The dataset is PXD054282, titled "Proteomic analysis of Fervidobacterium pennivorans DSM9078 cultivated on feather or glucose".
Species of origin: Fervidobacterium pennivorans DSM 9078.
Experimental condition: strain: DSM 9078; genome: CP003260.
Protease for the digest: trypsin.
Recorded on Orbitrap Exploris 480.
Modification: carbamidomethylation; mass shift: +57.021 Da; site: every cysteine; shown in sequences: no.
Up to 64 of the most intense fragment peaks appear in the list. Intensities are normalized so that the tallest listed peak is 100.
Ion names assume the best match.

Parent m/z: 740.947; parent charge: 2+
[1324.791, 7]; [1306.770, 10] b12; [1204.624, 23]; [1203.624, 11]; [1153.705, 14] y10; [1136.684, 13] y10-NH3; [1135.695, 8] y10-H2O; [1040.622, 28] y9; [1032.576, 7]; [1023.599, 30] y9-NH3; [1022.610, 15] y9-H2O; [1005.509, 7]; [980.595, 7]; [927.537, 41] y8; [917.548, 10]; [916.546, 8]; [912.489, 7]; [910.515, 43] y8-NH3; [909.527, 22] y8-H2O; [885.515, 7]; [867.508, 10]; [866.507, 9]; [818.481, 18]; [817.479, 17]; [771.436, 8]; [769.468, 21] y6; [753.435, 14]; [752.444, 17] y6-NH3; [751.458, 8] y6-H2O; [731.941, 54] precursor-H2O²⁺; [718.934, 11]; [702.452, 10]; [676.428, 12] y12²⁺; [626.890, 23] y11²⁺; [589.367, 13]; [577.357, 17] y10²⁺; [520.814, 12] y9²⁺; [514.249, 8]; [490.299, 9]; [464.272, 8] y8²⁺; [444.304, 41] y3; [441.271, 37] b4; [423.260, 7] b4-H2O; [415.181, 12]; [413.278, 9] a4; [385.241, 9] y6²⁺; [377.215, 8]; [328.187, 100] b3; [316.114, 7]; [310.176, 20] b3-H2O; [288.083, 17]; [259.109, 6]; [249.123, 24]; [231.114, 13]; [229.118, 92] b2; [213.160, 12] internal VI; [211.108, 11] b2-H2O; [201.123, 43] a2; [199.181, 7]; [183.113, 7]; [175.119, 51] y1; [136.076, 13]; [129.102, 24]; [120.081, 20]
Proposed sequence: EVVIIGTPIDLRR
Estimated confidence: 99%
Runners-up: none found
Modified residues: none | Calculated mass: 1479.8773 Da | Intensity explained: 69% | Bond coverage: 8 of 12 | Source protein: GTPase (Ferpe_0985, H9UC52) | Protein's organism: Fervidobacterium pennivorans | Order not fixed by the main ion series: G6-T7, P8-D10, L11-R12